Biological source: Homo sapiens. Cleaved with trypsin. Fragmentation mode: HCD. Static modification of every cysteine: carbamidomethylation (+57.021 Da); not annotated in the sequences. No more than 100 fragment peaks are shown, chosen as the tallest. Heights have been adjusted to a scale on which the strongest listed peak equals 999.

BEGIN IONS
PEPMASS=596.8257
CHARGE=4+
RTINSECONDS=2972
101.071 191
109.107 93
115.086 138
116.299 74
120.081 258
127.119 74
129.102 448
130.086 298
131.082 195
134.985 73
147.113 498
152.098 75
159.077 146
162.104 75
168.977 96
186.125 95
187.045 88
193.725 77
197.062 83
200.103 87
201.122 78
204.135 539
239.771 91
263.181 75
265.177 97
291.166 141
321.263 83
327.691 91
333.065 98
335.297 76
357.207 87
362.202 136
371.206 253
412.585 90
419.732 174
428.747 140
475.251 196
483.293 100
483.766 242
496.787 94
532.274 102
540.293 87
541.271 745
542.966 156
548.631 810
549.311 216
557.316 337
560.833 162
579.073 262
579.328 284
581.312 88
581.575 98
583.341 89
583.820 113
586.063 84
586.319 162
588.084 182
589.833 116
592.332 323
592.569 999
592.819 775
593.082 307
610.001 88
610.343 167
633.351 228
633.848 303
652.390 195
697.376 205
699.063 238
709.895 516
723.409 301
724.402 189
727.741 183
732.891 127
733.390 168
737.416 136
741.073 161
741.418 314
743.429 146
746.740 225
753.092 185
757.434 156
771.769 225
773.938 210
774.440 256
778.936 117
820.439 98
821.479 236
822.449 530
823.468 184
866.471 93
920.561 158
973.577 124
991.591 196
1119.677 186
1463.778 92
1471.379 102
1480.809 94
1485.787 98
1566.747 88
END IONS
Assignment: ASNRKPSPQDIAQAVLRNFSGK
Confidence: firm
Mods: none; Molecular formula: C102H170N34O32; Explained intensity: 63%; Bonds covered: 14 of 21; Protein match: E3 ubiquitin-protein ligase RNF213 (RNF213, Q63HN8); Location: 2969-2990; Neutral mass: 2383.274 Da; Stretches of unproven order: N3-K5, I11-Q13, L16-F19
Fragment ions: 101.071 immonium Q, 120.081 immonium F, 129.102 y1-H2O, 130.086 y1-NH3, 131.082 a2, 147.113 y1, 159.077 b2, 186.125 y2-H2O, 200.103 AQ internal, 204.135 y2, 291.166 y3, 327.691 b6(2+), 362.202 b7-H2O(2+), 371.206 b7(2+), 419.732 b8(2+), 475.251 b9-NH3(2+), 483.766 b9(2+), 532.274 b10-H2O(2+), 540.293 b5-NH3, 541.271 b10(2+), 548.631 y15(3+), 557.316 b5, 579.073 y21(4+), 579.328 y21(4+) 13C, 592.332 precursor-H2O(4+), 592.569 precursor-NH3(4+), 592.819 precursor-NH3(4+) 13C, 610.001 y17(3+), 652.390 y12(2+), 697.376 b13(2+), 709.895 y13(2+), 732.891 b14(2+), 733.390 b14(2+) 13C, 741.418 b7, 746.740 b21(3+), 771.769 y21(3+), 773.938 y14(2+), 774.440 y14(2+) 13C, 820.439 b8-H2O, 821.479 y7, 822.449 y15(2+), 973.577 y9-H2O, 991.591 y9